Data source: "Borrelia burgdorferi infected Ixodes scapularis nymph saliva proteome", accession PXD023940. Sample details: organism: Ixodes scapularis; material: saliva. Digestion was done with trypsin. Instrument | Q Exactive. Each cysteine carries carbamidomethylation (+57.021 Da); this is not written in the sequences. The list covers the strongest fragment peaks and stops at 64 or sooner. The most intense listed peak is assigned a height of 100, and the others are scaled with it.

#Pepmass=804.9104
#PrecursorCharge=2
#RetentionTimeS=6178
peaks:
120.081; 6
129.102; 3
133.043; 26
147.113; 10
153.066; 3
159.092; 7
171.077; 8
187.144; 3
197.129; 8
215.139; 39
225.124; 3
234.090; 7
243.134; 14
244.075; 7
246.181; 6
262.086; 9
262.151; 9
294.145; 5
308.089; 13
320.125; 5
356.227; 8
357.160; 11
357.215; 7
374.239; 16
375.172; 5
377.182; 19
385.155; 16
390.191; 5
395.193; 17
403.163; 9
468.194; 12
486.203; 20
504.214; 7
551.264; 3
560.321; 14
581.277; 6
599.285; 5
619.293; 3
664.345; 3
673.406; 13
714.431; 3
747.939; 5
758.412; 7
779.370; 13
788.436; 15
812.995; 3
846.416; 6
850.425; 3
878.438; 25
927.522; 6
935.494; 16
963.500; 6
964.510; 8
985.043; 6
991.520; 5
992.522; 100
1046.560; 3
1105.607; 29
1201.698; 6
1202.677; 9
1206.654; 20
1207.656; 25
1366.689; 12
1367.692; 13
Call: EICTLGFDLWQVK
Probability correct: 0.99
Elemental formula: C74H113N17O21S
Precursor error: +2.8 ppm
Intensity explained: 67%
Precursor neutral mass: 1607.806 Da
Residues the ladder does not order: E1-I2
Annotated peaks:
| m/z | ion |
|---|---|
| 120.081 | immonium F |
| 129.102 | y1-H2O |
| 133.043 | immonium C(cam) |
| 147.113 | y1 |
| 159.092 | immonium W |
| 215.139 | a2 |
| 225.124 | b2-H2O |
| 234.090 | int CT-CO |
| 243.134 | b2 |
| 244.075 | int CT-H2O |
| 246.181 | y2 |
| 262.086 | int CT |
| 320.125 | int GFD |
| 356.227 | y3-H2O |
| 357.215 | y3-NH3 |
| 374.239 | y3 |
| 375.172 | a3 |
| 385.155 | b3-H2O |
| 403.163 | b3 |
| 486.203 | b4-H2O |
| 504.214 | b4 |
| 560.321 | y4 |
| 599.285 | b5-H2O |
| 673.406 | y5 |
| 788.436 | y6 |
| 935.494 | y7 |
| 992.522 | y8 |
| 1105.607 | y9 |
| 1206.654 | y10 |
| 1207.656 | y10 13C |
| 1366.689 | y11 |
| 1367.692 | y11 13C |